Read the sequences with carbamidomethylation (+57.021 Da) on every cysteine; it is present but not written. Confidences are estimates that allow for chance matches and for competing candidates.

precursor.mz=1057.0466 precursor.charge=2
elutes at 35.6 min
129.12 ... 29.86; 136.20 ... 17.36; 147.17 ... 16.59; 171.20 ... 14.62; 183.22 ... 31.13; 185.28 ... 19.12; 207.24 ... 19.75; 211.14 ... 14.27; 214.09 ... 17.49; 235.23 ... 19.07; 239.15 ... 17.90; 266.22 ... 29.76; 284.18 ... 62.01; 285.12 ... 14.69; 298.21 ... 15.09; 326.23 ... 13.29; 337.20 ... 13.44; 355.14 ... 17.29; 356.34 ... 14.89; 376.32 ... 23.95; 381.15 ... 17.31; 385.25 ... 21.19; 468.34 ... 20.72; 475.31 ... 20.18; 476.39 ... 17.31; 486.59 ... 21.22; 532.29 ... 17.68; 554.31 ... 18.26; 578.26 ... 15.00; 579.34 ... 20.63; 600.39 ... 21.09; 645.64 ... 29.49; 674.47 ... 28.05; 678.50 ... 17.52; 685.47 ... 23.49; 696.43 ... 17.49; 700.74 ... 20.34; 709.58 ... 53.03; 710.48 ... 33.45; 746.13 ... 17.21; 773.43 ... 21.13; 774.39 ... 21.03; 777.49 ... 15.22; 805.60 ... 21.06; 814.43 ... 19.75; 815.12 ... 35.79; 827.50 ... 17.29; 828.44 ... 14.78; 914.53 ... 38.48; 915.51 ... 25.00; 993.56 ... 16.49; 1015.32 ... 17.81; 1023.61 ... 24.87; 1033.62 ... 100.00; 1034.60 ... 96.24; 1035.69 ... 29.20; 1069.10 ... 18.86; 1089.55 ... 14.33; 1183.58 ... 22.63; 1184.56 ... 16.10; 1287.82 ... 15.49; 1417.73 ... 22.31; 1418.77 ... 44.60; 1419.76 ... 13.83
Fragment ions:
147.17	y1
385.25	y3
674.47	y6
773.43	y7
1023.61	y9
1183.58	y10
1417.73	y12
709.58	y12(2+)
171.20	b2
696.43	b7
129.12	y1-H2O
678.50	b7-H2O
266.22	b3-H2O or y2-H2O
284.18	y2 or b3
468.34	b5-H2O or y4-H2O
805.60	y14-H2O(2+) or b15-H2O(2+)
814.43	y14(2+) or b15(2+)
1184.56	y10 13C
Top hit: GLLSDPIPHCHIVSTTTHK [0.99]
Modifications: only the fixed ones
Calculated monoisotopic mass: 2112.0786 Da
Precursor error: +0.0 ppm
Bonds covered: 8 of 18

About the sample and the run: The sample was prepared from Flavobacterium sp. 316. The study asks how rhizosphere Flavobacterium acquire phosphorus. The model strain Flavobacterium johnsoniae DSM2064 was grown in triplicate cultures in minimal medium with replete or deplete phosphate, and proteins were analysed by label-free shotgun proteomics. Sample conditions: strain: DSM2064 (UW101); treatment: phosphate replete; dose: 1.4 mM KH2PO4; medium: Minimal A medium with glucose. The digestion used trypsin. Data acquired on Orbitrap Fusion ETD. Low-resolution MS/MS; allow 0.5 m/z on fragment masses.